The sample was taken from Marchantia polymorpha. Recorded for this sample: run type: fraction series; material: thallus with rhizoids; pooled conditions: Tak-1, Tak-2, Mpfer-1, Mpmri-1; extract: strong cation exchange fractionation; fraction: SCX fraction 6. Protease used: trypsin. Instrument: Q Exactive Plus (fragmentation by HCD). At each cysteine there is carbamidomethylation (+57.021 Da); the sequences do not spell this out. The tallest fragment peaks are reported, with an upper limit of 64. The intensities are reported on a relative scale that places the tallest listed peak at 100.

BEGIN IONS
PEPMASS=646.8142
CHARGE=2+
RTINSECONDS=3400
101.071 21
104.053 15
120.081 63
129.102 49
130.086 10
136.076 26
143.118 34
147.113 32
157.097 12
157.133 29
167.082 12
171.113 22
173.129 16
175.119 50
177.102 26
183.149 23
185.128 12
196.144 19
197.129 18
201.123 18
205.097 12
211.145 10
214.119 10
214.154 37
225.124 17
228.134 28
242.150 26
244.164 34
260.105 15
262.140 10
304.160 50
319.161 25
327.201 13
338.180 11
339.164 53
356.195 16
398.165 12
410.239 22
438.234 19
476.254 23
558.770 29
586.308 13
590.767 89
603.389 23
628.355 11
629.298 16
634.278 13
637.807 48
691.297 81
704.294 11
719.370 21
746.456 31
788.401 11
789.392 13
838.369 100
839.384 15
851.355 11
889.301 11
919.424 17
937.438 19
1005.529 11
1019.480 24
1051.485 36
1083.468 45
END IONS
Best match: QLNVFGGSADER
Confidence: 0.99
Order taken from the database: Q1-L2, G7-D10
Matched peaks: 101.07 (a1); 120.08 (Imm-F); 175.12 (y1); 177.10 (int. FG-CO); 205.10 (int. FG); 214.12 (int. NV); 214.15 (a2); 225.12 (b2-NH3); 228.13 (int. LN); 242.15 (b2); 304.16 (y2); 327.20 (int. LNV); 338.18 (b3-H2O); 339.16 (b3-NH3); 356.20 (b3); 438.23 (b4-NH3); 634.28 (y6); 637.81 (prec-H2O²⁺); 691.30 (y7); 838.37 (y8); 919.42 (y9-H2O); 937.44 (y9); 1051.49 (y10)